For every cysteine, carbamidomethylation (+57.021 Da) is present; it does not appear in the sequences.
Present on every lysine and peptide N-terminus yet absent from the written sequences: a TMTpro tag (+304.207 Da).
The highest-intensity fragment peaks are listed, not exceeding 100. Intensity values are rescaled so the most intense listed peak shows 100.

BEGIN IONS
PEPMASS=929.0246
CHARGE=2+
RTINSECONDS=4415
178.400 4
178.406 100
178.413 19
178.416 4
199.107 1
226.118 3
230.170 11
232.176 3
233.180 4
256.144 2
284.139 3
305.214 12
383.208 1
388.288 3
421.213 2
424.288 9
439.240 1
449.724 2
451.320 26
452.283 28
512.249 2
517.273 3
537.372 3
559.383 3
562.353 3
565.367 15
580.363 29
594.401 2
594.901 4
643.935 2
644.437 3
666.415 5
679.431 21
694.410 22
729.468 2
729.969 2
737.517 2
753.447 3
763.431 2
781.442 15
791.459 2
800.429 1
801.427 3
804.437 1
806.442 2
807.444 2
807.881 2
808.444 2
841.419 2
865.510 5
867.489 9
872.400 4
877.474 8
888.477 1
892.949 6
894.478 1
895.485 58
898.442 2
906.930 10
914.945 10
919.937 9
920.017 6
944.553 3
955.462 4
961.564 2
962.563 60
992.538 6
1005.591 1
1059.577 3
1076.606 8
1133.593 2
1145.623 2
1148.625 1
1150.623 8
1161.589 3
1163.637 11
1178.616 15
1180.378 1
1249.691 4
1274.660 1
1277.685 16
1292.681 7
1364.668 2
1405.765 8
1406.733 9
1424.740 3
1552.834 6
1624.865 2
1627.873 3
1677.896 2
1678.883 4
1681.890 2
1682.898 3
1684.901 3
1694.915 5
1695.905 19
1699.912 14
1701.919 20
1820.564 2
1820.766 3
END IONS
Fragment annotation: 451.32 (y1), 580.36 (y2), 679.43 (y3), 865.51 (y4), 962.56 (y5), 1076.61 (y6), 1163.64 (y7), 1292.68 (y8), 1405.77 (y9), 452.28 (b1), 565.37 (b2), 694.41 (b3), 781.44 (b4), 895.49 (b5), 992.54 (b6), 1178.62 (b7), 1277.69 (b8), 1406.73 (b9), 562.35 (y2-H2O), 944.55 (y5-H2O), 1059.58 (y6-NH3), 1145.62 (y7-H2O), 1274.66 (y8-H2O), 763.43 (b4-H2O), 877.47 (b5-H2O), 1161.59 (b7-NH3), 424.29 (a1), 537.37 (a2), 666.42 (a3), 753.45 (a4), 867.49 (a5), 1150.62 (a7), 1249.69 (a8), 920.02 (precursor-H2O²⁺), 256.14 (internal-PW-CO), 284.14 (internal-PW), 383.21 (internal-PWV), 512.25 (internal-PWVE), 305.21 (intact tag)
Best candidate: FLESNPWVEK - very strong
Modifications: only the fixed ones; Molecular formula: C75[13C]14H135N15[15N]4O23; Explained intensity: 57%; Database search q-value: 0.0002; Taxon: Homo sapiens; Neutral mass: 1856.035 Da; Termini: one end was not made by the enzyme

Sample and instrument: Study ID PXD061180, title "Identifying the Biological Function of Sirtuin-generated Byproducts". The sample was taken from Homo sapiens. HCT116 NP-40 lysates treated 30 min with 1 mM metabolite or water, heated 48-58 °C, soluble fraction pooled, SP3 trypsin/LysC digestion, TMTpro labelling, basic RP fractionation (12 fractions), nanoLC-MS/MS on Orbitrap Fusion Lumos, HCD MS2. Sample details: strain: HCT116; material: cell lysate; extract: soluble fraction after 48-58 °C heat gradient; multiplexed treatments: water control, O-acetyl-ADP-ribose, ADP-ribose, nicotinamide, NAD, AMP (1 mM each). Proteolytic enzyme: trypsin. Tandem mass spectra were obtained on Orbitrap Fusion Lumos by means of HCD fragmentation.